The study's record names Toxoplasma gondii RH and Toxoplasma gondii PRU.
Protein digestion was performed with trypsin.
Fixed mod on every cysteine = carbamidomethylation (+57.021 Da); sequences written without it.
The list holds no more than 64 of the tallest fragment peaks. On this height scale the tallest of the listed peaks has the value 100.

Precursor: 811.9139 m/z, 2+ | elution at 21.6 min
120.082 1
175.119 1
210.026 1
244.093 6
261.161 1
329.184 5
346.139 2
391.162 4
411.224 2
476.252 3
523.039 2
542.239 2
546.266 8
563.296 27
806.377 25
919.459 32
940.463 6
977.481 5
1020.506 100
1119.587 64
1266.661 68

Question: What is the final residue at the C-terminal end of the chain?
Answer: Arginine (R).

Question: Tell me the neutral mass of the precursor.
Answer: Take the m/z, subtract 1.00728, multiply what remains by 2, and you get 1621.813 Da.

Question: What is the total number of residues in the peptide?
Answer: Number of residues: 15.

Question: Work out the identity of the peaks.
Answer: 120.082: imm F; 175.119: y1; 244.093: b3; 261.161: int(IF); 329.184: int(TLN); 546.266: y5-NH3; 563.296: y5; 806.377: y7; 919.459: y8; 1020.506: y9; 1119.587: y10; 1266.661: y11

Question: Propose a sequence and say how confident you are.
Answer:
#1 AGDIFVTLNEPSGFR (confidence 0.99)

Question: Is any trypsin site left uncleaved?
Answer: It has none.